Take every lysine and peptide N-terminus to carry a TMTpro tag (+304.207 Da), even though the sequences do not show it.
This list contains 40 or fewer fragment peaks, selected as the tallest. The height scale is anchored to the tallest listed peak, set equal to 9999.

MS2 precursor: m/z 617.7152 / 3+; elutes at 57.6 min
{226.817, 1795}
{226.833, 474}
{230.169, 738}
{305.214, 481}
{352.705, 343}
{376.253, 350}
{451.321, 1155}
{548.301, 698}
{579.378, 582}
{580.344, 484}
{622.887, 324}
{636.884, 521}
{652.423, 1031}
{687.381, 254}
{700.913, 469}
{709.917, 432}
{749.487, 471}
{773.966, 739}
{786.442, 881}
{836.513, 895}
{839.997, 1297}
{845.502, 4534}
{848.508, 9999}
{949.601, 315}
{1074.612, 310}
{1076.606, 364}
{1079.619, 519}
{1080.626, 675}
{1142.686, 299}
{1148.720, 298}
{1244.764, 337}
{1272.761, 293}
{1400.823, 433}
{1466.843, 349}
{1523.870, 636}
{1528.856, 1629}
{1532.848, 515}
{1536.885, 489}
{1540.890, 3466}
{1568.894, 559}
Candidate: AGDRVVISGLQK
Certainty: near certain
Not ruled out: nothing close
Precursor mass error: +0.2 ppm; Cleavages seen: 9 of 11; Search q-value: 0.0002; Observed mass: 1850.124 Da; Residues whose order the peaks leave open: G2-D3
Annotated peaks: y1 451.321; y2 579.378; y4 749.487; y5 836.513; y6 949.601; y9 2+ 652.423; b1 376.253; b3 548.301; b4 2+ 352.705; b9 2+ 580.344; b10 1272.761; b10 2+ 636.884; b11 1400.823; b11 2+ 700.913; b4-NH3 687.381; b5-NH3 786.442; a10 1244.764; tag ion 305.214

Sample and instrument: Digestion: trypsin. Analysis was carried out on Orbitrap Fusion Lumos.